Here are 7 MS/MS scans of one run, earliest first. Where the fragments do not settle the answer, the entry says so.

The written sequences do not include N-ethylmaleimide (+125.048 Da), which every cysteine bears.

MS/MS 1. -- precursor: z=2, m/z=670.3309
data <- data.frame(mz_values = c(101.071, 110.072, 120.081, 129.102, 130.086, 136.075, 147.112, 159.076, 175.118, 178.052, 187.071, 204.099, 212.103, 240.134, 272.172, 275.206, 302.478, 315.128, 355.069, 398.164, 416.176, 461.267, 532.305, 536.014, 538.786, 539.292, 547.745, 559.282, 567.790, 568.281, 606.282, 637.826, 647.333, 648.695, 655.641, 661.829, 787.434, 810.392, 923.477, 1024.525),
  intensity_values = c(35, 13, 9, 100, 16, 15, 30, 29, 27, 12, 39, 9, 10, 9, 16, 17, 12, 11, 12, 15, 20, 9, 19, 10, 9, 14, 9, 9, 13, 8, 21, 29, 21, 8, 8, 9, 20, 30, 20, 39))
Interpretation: DAQTLYDAGEKK isolated at M+1 - 99%
Monoisotopic mass: 1337.6463 Da | Explained intensity: 64% | Cleavages seen: 9 of 11 | Precursor neutral mass: 1338.647 Da (M+1 peak)
Matched peaks: y1 at 147.11; y2 at 275.21; y4 at 461.27; y5 at 532.31; y6 at 647.33; y7 at 810.39; y8 at 923.48; y9 at 1024.53; b2 at 187.07; b3 at 315.13; b4 at 416.18; y1-H2O at 129.10; y1-NH3 at 130.09; y10-H2O²⁺ at 567.79; y10-NH3²⁺ at 568.28; b4-H2O at 398.16; a2 at 159.08; imm. Q at 101.07; imm. Y at 136.08

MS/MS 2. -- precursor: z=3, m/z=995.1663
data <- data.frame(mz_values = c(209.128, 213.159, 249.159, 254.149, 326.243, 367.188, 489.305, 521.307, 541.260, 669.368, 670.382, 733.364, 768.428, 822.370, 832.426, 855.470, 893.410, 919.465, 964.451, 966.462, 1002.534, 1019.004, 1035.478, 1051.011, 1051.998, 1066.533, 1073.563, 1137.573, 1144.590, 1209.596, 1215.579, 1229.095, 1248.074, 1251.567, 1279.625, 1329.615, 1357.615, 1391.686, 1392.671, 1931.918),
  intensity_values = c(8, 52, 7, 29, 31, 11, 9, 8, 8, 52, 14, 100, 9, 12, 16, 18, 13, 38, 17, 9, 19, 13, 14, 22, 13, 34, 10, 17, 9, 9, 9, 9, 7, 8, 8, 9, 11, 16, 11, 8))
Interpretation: VILYYTEPGSHVSQEAAAFSVPVM[+15.9949]TNR isolated at M+1 - 90%
Monoisotopic mass: 2981.4593 Da | Explained intensity: 61% | Cleavages seen: 10 of 26 | Precursor neutral mass: 2982.477 Da (M+1 peak)
Matched peaks: y6 at 733.36; y6²⁺ at 367.19; y7 at 832.43; y8 at 919.47; y9 at 1066.53; y10 at 1137.57; y12 at 1279.63; y20²⁺ at 1051.01; b2 at 213.16; b3 at 326.24; b4 at 489.31; y6-CH4SO at 669.37; y8-CH4SO at 855.47; y9-CH4SO at 1002.53; y20-CH4SO²⁺ at 1019.00

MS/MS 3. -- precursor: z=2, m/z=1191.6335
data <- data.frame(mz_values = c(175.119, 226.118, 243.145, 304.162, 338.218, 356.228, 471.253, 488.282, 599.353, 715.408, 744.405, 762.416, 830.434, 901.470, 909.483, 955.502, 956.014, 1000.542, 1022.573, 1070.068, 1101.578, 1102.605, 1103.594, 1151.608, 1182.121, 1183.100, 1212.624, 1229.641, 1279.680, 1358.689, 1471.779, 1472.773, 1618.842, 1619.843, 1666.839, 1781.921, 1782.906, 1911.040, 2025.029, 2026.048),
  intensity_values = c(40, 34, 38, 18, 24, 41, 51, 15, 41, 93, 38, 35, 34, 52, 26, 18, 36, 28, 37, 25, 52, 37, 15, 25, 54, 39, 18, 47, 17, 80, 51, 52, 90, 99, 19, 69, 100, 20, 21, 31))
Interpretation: NKLDKYFLEQTVADNLALER isolated at M+2 - 99%
Monoisotopic mass: 2379.2434 Da | Explained intensity: 82% | Cleavages seen: 16 of 19 | Precursor neutral mass: 2381.252 Da (M+2 peak)
Matched peaks: y1 at 175.12; y2 at 304.16; y4 at 488.28; y6 at 715.41; y7 at 830.43; y8 at 901.47; y9 at 1000.54; y10 at 1101.58; y11 at 1229.64; y12 at 1358.69; y13 at 1471.78; y14 at 1618.84; y15 at 1781.92; y16²⁺ at 955.50; y17 at 2025.03; b2 at 243.15; b3 at 356.23; b4 at 471.25; b5 at 599.35; b6 at 762.42; b7 at 909.48; b8 at 1022.57; b9 at 1151.61; b10 at 1279.68; y11-NH3 at 1212.62; b2-NH3 at 226.12; b3-H2O at 338.22; b6-H2O at 744.41; parent-NH3²⁺ at 1182.12; y13+i at 1472.77; y14+i at 1619.84; y17+i at 2026.05

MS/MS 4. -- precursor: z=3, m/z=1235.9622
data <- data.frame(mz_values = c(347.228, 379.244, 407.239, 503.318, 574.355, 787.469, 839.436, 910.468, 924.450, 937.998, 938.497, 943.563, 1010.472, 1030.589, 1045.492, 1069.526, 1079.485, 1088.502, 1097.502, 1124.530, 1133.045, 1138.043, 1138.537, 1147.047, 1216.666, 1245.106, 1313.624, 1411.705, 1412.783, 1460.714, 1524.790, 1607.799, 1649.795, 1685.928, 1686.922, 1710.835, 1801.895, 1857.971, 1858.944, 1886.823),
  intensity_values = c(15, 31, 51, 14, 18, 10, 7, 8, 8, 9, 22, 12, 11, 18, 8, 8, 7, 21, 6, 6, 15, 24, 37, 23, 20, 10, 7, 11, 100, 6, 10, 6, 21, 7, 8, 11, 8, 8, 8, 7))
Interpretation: LGVHPLSCHGWVLGEHGDSSVPVWSGVNVAGVSLK isolated at M+1 - 90%
Monoisotopic mass: 3703.8569 Da | Explained intensity: 81% | Cleavages seen: 16 of 34 | Precursor neutral mass: 3704.865 Da (M+1 peak)
Matched peaks: y3 at 347.23; y5 at 503.32; y6 at 574.36; y8 at 787.47; y10 at 943.56; y11 at 1030.59; y12 at 1216.67; y14 at 1412.78; y17 at 1685.93; y19 at 1857.97; y31²⁺ at 1649.80; b4 at 407.24; b9 at 1069.53; b12 at 1411.71; b13 at 1524.79; b15 at 1710.84; b16²⁺ at 924.45; b18²⁺ at 1010.47; b20²⁺ at 1097.50; b21²⁺ at 1147.05; b23²⁺ at 1245.11; b20-H2O²⁺ at 1088.50; b21-H2O²⁺ at 1138.04; a4 at 379.24; b21-H2O²⁺+i at 1138.54; y17+i at 1686.92

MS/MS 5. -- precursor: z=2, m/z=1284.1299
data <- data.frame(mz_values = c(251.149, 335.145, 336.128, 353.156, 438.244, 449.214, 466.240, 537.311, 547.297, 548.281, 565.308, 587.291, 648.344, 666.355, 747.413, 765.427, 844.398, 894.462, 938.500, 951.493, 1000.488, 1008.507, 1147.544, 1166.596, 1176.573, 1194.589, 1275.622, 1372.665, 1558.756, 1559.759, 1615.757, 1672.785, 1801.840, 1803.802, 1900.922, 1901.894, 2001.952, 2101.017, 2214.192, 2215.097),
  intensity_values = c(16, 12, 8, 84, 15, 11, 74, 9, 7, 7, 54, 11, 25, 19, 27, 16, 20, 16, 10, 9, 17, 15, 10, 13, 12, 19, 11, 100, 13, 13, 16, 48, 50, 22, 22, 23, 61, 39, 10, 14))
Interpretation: TNHLVTVEGGWPQFGVGAEICAR isolated at M+1 - 99%
Monoisotopic mass: 2565.2434 Da | Explained intensity: 92% | Cleavages seen: 14 of 22 | Precursor neutral mass: 2566.245 Da (M+1 peak)
Matched peaks: y4 at 587.29; y7 at 844.40; y9 at 1000.49; y10 at 1147.54; y11 at 1275.62; y12 at 1372.67; y13 at 1558.76; y14 at 1615.76; y15 at 1672.79; y16 at 1801.84; y17 at 1900.92; y18 at 2001.95; y19 at 2101.02; b3 at 353.16; b4 at 466.24; b5 at 565.31; b6 at 666.36; b7 at 765.43; b8 at 894.46; b9 at 951.49; b10 at 1008.51; b11 at 1194.59; b3-H2O at 335.15; b3-NH3 at 336.13; b4-NH3 at 449.21; b5-H2O at 547.30; b5-NH3 at 548.28; b6-H2O at 648.34; b7-H2O at 747.41; b11-H2O at 1176.57; a4 at 438.24; a5 at 537.31; a11 at 1166.60; int(HL) at 251.15; y13+i at 1559.76

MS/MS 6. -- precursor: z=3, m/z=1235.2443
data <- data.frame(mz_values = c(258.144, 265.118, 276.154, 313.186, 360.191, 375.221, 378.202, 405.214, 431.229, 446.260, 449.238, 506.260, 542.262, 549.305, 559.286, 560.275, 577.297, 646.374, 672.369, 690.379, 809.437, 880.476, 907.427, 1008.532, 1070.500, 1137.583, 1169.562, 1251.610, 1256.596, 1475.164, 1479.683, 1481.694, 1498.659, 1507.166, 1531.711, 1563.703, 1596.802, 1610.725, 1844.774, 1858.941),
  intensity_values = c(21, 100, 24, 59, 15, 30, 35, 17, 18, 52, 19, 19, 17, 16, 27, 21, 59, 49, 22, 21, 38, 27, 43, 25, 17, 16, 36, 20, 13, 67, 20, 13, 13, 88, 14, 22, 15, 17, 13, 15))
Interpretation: TYLQALPYFDRLDYVSM[+15.9949]MCNEQAYSLAVEK isolated at M+1 - 80%; TYLQALPYFDRLDYVSMM[+15.9949]CNEQAYSLAVEK isolated at M+1 - 20%
Precursor neutral mass: 3702.711 Da (M+1 peak)
Matched peaks for the leading candidate: y2 at 276.15; y3 at 375.22; y4 at 446.26; y6 at 646.37; y7 at 809.44; y8 at 880.48; y9 at 1008.53; y10 at 1137.58; y11 at 1251.61; y12 at 1479.68; y13 at 1610.73; y15 at 1844.77; y24²⁺ at 1507.17; y25²⁺ at 1563.70; b2 at 265.12; b3 at 378.20; b4 at 506.26; b5 at 577.30; b6 at 690.38; b13 at 1596.80; b15 at 1858.94; y2-H2O at 258.14; y24-CH4SO²⁺ at 1475.16; y24-NH3²⁺ at 1498.66; y25-CH4SO²⁺ at 1531.71; b3-H2O at 360.19; b5-H2O at 559.29; b5-NH3 at 560.28; b6-H2O at 672.37; a5 at 549.31; int(LQA) at 313.19; int(YLQ) at 405.21

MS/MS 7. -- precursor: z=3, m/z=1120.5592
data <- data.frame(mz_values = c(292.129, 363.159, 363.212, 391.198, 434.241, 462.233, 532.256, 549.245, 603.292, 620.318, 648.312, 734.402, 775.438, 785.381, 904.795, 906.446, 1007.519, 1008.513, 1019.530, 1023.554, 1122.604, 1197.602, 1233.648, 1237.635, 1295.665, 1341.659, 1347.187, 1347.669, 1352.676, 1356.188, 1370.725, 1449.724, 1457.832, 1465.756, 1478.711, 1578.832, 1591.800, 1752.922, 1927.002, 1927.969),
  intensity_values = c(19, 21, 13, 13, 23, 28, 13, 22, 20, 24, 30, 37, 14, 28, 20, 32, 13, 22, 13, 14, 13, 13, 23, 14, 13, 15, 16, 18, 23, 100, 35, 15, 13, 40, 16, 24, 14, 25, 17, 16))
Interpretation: AVGYAWPGPFSLADSSPWVHITLGDGSTLQTK isolated at M+1 - 90%
Monoisotopic mass: 3357.6670 Da | Explained intensity: 53% | Cleavages seen: 11 of 31 | Precursor neutral mass: 3358.656 Da (M+1 peak)
Matched peaks: y7 at 734.40; y9 at 906.45; y10 at 1019.53; y12 at 1233.65; y13 at 1370.73; y16 at 1752.92; y18 at 1927.00; y26²⁺ at 1356.19; b4 at 391.20; b5 at 462.23; b6 at 648.31; b26²⁺ at 1341.66; y26-H2O²⁺ at 1347.19; y26-NH3²⁺ at 1347.67; a5 at 434.24; a6 at 620.32; int(GYA) at 292.13

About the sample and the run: Taxonomy: Rattus norvegicus. Study of how hyperglycemia affects heart sensitivity to ischemia-reperfusion. Isolated rat hearts were perfused ex vivo with normoglycemic or hyperglycemic Krebs-Henseleit buffer and submitted to ischemia-reperfusion, and cardiac mitochondria were analysed by label-free shotgun proteomics. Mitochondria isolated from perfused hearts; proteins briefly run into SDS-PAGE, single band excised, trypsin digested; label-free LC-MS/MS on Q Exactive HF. Proteolysis: trypsin. The instrument in this experiment was Q Exactive HF.